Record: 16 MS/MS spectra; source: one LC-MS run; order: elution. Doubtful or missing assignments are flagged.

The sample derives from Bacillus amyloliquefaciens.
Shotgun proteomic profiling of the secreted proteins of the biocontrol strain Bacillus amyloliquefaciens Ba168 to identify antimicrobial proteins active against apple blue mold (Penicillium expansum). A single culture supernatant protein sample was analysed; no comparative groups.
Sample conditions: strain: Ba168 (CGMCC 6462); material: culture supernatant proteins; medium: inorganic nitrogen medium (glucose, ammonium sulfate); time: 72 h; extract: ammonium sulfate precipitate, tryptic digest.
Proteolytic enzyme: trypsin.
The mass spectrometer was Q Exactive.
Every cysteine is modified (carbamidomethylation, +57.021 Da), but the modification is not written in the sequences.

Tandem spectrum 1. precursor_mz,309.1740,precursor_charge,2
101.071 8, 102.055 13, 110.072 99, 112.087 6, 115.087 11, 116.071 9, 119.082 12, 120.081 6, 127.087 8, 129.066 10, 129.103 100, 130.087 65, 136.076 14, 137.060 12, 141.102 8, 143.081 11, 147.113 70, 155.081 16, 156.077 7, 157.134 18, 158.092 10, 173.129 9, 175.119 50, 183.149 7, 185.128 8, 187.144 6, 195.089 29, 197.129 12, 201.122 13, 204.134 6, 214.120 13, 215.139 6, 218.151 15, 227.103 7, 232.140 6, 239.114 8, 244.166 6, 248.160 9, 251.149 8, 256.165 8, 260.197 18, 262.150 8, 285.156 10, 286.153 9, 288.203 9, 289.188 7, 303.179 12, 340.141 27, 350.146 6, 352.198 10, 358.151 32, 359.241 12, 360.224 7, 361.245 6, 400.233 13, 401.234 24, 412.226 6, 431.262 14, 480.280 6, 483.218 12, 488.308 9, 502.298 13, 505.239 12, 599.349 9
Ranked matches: no peptide assigned

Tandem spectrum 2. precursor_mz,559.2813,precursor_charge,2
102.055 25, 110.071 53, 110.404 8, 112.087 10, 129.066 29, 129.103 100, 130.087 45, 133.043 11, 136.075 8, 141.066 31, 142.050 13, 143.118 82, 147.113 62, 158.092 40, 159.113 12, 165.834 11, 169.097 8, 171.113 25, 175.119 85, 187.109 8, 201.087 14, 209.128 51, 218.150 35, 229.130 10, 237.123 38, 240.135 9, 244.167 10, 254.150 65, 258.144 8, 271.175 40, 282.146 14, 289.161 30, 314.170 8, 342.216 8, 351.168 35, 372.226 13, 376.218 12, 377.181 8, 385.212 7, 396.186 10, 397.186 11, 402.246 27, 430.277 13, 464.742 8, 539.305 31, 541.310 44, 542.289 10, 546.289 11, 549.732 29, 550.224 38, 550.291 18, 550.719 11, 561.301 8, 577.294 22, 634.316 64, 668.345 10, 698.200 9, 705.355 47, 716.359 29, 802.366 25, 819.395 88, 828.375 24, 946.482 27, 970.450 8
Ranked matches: none found

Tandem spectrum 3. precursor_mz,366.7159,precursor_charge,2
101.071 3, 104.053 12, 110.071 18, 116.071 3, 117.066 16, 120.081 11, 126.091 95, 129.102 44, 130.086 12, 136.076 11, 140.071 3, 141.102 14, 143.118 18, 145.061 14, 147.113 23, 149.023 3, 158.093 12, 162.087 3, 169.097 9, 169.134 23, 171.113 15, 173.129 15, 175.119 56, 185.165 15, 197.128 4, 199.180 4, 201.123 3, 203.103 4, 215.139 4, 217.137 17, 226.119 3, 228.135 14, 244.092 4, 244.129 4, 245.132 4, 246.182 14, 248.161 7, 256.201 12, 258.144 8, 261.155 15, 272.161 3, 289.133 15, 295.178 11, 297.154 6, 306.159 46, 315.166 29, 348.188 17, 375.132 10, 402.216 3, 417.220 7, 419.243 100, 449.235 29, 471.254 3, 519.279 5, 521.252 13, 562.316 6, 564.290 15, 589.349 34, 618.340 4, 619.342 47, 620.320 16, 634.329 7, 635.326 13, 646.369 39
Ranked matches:
* LGTQSVK (about even, 55%)
* other (about even, 45%)
Peak labels: 101.071 Q immonium; 129.102 y1-H2O; 130.086 y1-NH3; 143.118 a2; 147.113 y1; 171.113 b2; 246.182 y2; 272.161 b3; 562.316 y5; 619.342 y6

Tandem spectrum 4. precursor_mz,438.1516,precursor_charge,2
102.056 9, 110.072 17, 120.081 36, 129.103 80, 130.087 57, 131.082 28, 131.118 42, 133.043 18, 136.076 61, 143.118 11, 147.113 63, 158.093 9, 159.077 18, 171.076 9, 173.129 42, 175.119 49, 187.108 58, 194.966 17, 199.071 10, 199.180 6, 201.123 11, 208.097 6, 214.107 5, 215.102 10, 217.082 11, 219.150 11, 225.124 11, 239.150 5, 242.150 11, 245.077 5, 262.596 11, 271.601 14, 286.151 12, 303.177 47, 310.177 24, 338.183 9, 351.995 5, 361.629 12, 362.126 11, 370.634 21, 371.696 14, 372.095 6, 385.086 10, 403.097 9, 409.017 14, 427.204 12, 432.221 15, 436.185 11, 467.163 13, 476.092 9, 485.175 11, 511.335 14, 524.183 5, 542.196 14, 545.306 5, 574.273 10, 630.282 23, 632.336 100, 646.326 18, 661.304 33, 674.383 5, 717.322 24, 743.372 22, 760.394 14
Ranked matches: no reliable match

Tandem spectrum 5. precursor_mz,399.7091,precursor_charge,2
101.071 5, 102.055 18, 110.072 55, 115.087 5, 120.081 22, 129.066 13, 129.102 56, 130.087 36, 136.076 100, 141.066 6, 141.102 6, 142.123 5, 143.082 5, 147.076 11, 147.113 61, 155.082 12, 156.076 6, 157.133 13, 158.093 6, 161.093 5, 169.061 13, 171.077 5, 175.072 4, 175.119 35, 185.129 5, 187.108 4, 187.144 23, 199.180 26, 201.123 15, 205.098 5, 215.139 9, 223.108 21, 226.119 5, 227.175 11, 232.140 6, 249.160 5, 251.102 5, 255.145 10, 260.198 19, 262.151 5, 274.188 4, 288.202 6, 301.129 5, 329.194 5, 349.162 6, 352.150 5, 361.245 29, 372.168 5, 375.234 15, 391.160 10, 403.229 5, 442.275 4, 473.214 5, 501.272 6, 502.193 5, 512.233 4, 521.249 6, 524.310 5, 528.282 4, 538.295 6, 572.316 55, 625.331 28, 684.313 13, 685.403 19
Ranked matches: no peptide assigned

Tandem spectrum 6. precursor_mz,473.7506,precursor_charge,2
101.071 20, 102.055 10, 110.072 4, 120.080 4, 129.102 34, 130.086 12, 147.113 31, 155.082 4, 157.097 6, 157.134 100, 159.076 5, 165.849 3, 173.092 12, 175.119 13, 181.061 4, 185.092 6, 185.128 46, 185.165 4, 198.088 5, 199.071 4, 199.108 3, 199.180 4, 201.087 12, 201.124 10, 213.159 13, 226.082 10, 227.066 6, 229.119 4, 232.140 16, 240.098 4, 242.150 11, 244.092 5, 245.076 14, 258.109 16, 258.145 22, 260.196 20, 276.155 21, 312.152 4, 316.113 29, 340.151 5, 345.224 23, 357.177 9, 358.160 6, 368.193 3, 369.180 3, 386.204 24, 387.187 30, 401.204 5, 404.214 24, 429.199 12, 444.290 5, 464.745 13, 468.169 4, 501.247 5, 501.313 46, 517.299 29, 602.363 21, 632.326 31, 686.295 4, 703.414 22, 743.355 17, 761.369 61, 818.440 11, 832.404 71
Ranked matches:
* LAEDIQEK isolated at M+1 (highly likely, 90%)
Calculated mass: 944.4815 Da; Order not shown by the fragments: none
Peak labels: 101.071 Q immonium; 102.055 E immonium; 129.102 y1-H2O; 130.086 y1-NH3; 147.113 y1; 157.134 a2; 173.092 internal AE-CO; 185.128 b2; 201.087 internal AE; 201.124 internal DI-CO; 227.066 internal ED-H2O; 229.119 internal DI; 240.098 internal QE-H2O; 242.150 internal IQ; 245.076 internal ED; 258.109 internal QE; 258.145 y2-H2O; 276.155 y2; 316.113 internal AED; 340.151 internal EDI-H2O; 357.177 internal DIQ; 358.160 internal EDI; 386.204 y3-H2O; 387.187 y3-NH3; 401.204 a4; 404.214 y3; 429.199 b4; 517.299 y4; 632.326 y5; 743.355 y6-H2O; 761.369 y6; 832.404 y7

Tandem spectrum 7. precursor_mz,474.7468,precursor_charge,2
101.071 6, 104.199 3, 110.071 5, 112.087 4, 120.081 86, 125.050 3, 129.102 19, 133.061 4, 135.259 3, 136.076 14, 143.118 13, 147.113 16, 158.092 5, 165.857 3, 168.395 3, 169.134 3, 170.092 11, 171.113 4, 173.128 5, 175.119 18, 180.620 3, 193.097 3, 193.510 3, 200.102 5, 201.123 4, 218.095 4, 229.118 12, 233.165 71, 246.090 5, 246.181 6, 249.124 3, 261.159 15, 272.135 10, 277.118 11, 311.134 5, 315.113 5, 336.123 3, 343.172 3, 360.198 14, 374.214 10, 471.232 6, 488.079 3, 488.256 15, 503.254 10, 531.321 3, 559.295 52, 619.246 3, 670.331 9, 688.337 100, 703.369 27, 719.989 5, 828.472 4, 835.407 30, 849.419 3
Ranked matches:
* LFEAQANR (almost certain, 98%)
Calculated mass: 947.4825 Da; Error: -3.6 ppm; Order not shown by the fragments: A6-N7
Peak labels: 101.071 Q immonium; 112.087 R-NH3 immonium; 120.081 F immonium; 158.092 y1-NH3; 175.119 y1; 200.102 internal AQ; 233.165 a2; 249.124 internal FE-CO; 261.159 b2; 272.135 y2-NH3; 277.118 internal FE; 343.172 y3-NH3; 360.198 y3; 471.232 y4-NH3; 488.256 y4; 559.295 y5; 670.331 y6-H2O; 688.337 y6; 835.407 y7

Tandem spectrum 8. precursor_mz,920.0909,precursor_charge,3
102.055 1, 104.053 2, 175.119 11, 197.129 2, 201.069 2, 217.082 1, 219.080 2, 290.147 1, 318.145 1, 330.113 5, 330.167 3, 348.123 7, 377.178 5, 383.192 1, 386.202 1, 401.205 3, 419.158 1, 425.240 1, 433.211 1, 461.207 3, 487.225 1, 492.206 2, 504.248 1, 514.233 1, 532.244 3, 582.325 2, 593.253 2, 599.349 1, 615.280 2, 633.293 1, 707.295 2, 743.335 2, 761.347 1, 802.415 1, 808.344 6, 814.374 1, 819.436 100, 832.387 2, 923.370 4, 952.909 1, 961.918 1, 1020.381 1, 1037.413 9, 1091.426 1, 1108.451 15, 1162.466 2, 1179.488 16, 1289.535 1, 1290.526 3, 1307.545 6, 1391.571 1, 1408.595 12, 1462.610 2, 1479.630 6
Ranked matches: no reliable match

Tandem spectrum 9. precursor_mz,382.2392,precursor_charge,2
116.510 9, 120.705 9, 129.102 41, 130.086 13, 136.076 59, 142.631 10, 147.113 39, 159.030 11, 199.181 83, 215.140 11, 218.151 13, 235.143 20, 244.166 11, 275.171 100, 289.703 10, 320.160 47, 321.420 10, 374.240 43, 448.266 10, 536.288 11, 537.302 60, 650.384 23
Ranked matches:
* LLYVGAK (almost certain, 99%)
Calculated mass: 762.4640 Da; Error: -0.2 ppm; Order not shown by the fragments: none
Peak labels: 129.102 y1-H2O; 130.086 y1-NH3; 136.076 Y immonium; 147.113 y1; 199.181 a2; 218.151 y2; 275.171 y3; 320.160 internal YVG; 374.240 y4; 537.302 y5; 650.384 y6

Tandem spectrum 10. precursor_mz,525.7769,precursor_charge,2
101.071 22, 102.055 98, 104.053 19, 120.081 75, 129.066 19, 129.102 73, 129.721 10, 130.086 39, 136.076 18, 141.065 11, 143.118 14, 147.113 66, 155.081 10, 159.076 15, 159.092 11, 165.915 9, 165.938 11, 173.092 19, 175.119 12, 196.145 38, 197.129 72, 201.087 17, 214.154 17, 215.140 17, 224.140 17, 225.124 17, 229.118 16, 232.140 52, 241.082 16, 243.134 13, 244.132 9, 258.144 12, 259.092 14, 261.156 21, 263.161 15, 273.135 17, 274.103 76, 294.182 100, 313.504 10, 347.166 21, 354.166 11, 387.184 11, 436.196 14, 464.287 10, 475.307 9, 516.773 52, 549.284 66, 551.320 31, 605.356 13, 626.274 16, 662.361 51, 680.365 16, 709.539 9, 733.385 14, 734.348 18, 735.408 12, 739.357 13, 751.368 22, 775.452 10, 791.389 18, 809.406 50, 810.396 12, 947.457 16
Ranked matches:
* QLEESGIFK (almost certain, 98%)
Calculated mass: 1049.5393 Da; Error: -0.1 ppm; Order not shown by the fragments: Q1-L2, G6-I7
Peak labels: 101.071 a1; 102.055 E immonium; 120.081 F immonium; 129.102 y1-H2O; 130.086 y1-NH3; 147.113 y1; 214.154 a2; 224.140 b2-H2O; 225.124 b2-NH3; 258.144 internal SGI; 274.103 internal ESG; 294.182 y2; 354.166 b3-NH3; 464.287 y4; 516.773 p-H2O++; 551.320 y5; 626.274 b6-H2O; 680.365 y6; 739.357 b7-H2O; 791.389 y7-H2O; 809.406 y7

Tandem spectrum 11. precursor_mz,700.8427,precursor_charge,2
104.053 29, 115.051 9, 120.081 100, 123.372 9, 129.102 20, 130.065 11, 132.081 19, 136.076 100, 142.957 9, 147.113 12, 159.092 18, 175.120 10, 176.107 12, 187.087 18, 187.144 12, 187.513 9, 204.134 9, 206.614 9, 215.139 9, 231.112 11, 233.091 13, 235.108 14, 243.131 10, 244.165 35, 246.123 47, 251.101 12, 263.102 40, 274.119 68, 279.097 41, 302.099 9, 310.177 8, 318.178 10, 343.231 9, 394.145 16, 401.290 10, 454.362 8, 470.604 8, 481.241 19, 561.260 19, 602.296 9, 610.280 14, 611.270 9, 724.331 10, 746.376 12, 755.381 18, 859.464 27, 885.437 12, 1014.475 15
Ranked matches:
* SWLENENANVPK (highly likely, 85%)
* other (less likely, 15%)
Calculated mass: 1399.6732 Da; Error: -1.7 ppm; Order not shown by the fragments: S1-W2, N5-N9
Peak labels: 129.102 y1-H2O; 147.113 y1; 159.092 W immonium; 244.165 y2; 246.123 a2; 274.119 b2; 343.231 y3; 885.437 y8; 1014.475 y9

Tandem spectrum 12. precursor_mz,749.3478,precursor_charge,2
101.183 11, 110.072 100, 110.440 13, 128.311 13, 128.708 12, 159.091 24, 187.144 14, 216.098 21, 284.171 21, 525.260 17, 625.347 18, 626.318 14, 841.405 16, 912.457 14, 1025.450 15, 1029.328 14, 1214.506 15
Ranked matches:
* FDWHGETPPFHK (highly likely, 85%)
* other (less likely, 15%)
Calculated mass: 1496.6837 Da; Error: -1.8 ppm; Order not shown by the fragments: F1-W3, G5-T7, P8-F10, H11-K12
Peak labels: 110.072 H immonium; 159.091 W immonium; 284.171 y2; 525.260 y9++; 625.347 y5; 912.457 y8; 1214.506 b10

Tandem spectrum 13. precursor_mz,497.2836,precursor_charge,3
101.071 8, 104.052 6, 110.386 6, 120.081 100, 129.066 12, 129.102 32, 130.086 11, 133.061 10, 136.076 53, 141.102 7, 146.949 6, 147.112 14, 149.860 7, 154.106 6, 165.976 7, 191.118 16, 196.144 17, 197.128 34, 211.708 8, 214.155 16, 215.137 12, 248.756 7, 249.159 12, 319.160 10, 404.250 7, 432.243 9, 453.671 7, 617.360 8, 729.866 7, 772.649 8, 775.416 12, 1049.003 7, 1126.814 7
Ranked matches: unassigned

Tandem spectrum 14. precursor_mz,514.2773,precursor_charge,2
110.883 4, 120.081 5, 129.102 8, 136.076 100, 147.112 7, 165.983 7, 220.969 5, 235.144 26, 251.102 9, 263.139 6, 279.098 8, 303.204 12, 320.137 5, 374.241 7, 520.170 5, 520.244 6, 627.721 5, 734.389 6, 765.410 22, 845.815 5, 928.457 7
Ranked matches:
* VYDYLAGVK (more likely than not, 75%)
* other (less likely, 25%)
Peak labels: 129.102 y1-H2O; 136.076 Y immonium; 147.112 y1; 235.144 a2; 251.102 internal YD-CO; 263.139 b2; 279.098 internal YD; 303.204 y3; 374.241 y4; 765.410 y7

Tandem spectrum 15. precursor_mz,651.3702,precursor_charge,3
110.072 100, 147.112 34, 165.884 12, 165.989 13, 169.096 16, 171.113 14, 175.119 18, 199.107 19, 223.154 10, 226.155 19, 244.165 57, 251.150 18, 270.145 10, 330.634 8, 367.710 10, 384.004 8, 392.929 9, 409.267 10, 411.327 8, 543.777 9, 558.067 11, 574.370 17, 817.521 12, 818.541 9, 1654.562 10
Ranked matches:
* TPALTLHEGNTPLIHLPK (highly likely, 90%)
Calculated mass: 1951.0891 Da; Error: -0.2 ppm; Order not shown by the fragments: T1-P2, L4-H7, E8-T11, P12-L16
Peak labels: 110.072 H immonium; 147.112 y1; 169.096 internal PA; 171.113 a2; 199.107 b2; 223.154 internal LH-CO; 226.155 y2-H2O; 244.165 y2; 251.150 internal LH; 270.145 b3; 367.710 b7++; 409.267 y7++; 574.370 internal PLIHL; 817.521 y7

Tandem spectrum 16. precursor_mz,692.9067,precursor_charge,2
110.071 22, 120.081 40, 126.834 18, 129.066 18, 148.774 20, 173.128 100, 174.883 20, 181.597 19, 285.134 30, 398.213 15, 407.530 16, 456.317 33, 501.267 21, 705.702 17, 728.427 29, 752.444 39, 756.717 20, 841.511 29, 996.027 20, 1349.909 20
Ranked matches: no peptide assigned